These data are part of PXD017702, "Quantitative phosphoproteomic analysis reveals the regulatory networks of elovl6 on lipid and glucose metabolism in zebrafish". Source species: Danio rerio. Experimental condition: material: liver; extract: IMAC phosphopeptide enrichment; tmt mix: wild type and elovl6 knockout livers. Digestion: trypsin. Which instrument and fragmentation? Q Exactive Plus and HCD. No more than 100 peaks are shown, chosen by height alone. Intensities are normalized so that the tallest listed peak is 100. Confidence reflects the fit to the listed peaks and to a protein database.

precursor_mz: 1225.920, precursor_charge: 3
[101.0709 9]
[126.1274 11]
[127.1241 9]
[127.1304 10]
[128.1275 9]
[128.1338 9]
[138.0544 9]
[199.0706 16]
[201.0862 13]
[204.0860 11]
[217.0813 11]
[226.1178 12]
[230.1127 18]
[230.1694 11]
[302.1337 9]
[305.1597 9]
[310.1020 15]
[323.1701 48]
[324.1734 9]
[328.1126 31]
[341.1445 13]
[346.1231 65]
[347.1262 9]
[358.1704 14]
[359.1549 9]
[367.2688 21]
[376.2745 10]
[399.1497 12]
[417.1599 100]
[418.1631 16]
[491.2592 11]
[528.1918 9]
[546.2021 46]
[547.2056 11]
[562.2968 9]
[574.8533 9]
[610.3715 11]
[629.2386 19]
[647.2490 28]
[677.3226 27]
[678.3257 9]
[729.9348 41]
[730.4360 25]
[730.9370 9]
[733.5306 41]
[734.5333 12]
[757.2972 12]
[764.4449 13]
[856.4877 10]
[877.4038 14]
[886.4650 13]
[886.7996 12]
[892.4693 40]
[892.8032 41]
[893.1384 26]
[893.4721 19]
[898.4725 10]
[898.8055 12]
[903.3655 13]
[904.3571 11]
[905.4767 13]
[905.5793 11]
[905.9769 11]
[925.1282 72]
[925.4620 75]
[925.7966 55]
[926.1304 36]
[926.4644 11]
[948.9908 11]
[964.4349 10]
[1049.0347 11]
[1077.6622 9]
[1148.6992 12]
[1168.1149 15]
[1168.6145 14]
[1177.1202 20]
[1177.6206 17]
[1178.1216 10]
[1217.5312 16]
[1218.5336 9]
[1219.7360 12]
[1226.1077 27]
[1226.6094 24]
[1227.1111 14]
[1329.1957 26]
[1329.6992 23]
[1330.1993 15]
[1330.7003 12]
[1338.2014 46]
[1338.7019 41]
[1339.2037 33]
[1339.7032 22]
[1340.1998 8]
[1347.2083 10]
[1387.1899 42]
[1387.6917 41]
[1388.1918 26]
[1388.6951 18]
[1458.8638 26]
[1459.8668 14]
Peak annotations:
mz,ion
101.0709,imm(Q)
126.1274,reporter
127.1241,reporter
127.1304,reporter
128.1275,reporter
128.1338,reporter
199.0706,b2-H2O
201.0862,int EA
217.0813,b2
226.1178,int QP
230.1127,int TQ
230.1694,cleaved tag
302.1337,int AET
323.1701,int QPP
324.1734,int QPP 13C
328.1126,b3-H2O
341.1445,int ETQ-H2O
346.1231,b3
347.1262,b3 13C
358.1704,int TQQ
359.1549,int ETQ
367.2688,y2(2+)
376.2745,y1
399.1497,b4-H2O
417.1599,b4
418.1631,b4 13C
491.2592,int PPQPA
528.1918,b5-H2O
546.2021,b5
547.2056,b5 13C
562.2968,int PPQPAA
574.8533,y7(2+)
610.3715,y8(2+)
629.2386,b6-H2O
647.2490,b6
729.9348,y11(2+)
730.4360,y11(2+) 13C
730.9370,y11(2+) 13C2
733.5306,y2
734.5333,y2 13C
757.2972,b7-H2O
764.4449,y12-H3PO4(2+)
856.4877,y14-H3PO4(2+)
903.3655,b8
905.4767,y14(2+)
905.5793,y4
905.9769,y14(2+) 13C
948.9908,y15(2+)
1049.0347,y17(2+)
1077.6622,y6
1148.6992,y7
1177.1202,y21-H3PO4(2+)
1177.6206,y21-H3PO4(2+) 13C
1178.1216,y21-H3PO4(2+) 13C2
1219.7360,y8
1338.2014,y24-H3PO4(2+)
1338.7019,y24-H3PO4(2+) 13C
1339.2037,y24-H3PO4(2+) 13C2
1339.7032,y24-H3PO4(2+) 13C3
1387.1899,y24(2+)
1387.6917,y24(2+) 13C
1388.1918,y24(2+) 13C2
1388.6951,y24(2+) 13C3
1458.8638,y11
1459.8668,y11 13C
Best hit: (ac)-SSEAETQQPPQPAADAESPSS(ph)PAAAATAGDK(tmt)K(tmt) (firm, 98%)
Elemental formula: C145[13C]8H246N39[15N]2O61P
Calculated monoisotopic mass: 3674.7355 Da
Matched intensity: 63%
Protein match: Y-box-binding protein 1 (ybx1, B5DE31)
Residues: 2-33
Protein's organism: Danio rerio
Measured neutral mass: 3674.738 Da
Residues whose order the peaks leave open: S1-S2, P9-D15, A16-E17, P19-S21, P22-A24, T27-A28, G29-D30